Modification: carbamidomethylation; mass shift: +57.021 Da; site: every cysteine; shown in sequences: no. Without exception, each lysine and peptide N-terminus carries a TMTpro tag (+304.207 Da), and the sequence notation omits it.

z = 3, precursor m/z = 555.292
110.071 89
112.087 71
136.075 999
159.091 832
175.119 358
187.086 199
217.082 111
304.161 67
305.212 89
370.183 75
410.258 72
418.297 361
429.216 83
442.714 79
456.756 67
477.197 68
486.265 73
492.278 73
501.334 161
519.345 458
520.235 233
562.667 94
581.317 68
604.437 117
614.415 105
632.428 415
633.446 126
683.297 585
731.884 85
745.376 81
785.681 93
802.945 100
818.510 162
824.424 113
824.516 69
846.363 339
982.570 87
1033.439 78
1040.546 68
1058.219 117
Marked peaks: {"175.12": "y1 +R", "304.16": "y2 +E", "520.24": "y4 +SE", "683.30": "y5 +Y", "846.36": "y6 +Y", "418.30": "b1 +L", "519.35": "b2 +T", "632.43": "b3 +L", "818.51": "b4 +W", "501.33": "b2-18", "614.42": "b3-18", "604.44": "a3", "217.08": "int. SE", "112.09": "R-17 immonium", "136.08": "Y immonium", "159.09": "W immonium", "305.21": "intact tag"}
Matches:
#1 LTLWYYSEER 0.99
Formula: C72[13C]7H115N15[15N]2O22; Cleavages seen: 8 of 9; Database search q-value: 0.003; Protein's organism: Homo sapiens

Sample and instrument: organism=Homo sapiens. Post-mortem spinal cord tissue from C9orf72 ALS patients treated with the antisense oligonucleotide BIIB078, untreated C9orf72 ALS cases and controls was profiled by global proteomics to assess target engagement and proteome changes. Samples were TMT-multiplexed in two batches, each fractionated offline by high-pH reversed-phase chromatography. The sample: run type: fraction series; material: spinal cord tissue; extract: high-pH reversed-phase peptide fraction; fraction: 06. Peptides were generated by digestion with trypsin. Spectra were acquired by HCD fragmentation; the instrument was Orbitrap Astral.